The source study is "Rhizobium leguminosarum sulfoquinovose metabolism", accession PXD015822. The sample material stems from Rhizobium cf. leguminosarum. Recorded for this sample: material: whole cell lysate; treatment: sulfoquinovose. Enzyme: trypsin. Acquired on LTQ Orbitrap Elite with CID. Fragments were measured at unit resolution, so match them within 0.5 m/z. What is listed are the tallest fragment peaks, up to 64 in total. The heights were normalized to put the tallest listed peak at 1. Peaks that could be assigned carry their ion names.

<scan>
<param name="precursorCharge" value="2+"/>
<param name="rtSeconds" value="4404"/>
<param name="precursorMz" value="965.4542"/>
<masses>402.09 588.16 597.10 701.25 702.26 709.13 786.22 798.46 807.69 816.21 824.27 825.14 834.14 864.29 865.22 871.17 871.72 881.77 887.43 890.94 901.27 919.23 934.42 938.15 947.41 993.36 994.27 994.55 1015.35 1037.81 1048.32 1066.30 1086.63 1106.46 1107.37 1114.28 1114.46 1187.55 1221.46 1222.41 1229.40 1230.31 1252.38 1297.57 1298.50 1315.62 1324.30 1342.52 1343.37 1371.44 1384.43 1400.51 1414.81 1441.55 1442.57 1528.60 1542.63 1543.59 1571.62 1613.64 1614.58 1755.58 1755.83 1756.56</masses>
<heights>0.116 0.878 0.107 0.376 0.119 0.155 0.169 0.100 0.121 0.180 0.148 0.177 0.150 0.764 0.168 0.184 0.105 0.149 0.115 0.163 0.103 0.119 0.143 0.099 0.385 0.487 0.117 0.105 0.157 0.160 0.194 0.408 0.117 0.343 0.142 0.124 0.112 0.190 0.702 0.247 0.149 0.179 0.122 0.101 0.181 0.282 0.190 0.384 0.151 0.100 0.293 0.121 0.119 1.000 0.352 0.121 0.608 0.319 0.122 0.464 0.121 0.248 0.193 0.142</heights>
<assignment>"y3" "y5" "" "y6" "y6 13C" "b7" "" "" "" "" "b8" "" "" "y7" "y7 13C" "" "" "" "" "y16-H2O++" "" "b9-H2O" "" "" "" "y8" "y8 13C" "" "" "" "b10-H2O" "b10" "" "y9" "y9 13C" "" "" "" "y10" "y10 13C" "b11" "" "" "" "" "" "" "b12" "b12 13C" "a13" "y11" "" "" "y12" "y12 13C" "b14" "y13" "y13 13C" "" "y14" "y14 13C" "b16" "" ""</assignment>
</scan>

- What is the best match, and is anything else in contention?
  MGQATGYDLEYLGEQVR
Probability correct: 0.99

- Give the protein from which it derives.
  UDP-N-acetylenolpyruvoylglucosamine reductase (murB, B5ZWJ2, Rhizobium leguminosarum), residues 272 to 288 (shared; other genes: 1).

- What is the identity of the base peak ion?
  At m/z 1441.55 the ion is y12, which denotes the last 12 residues (GYDLEYLGEQVR), charge 1+.

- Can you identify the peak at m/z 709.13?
  m/z 709.13, ion b7, the first 7 residues (MGQATGY), charge 1+.

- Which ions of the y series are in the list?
  y3, y5, y6, y7, y8, y9, y10, y11, y12, y13 and y14.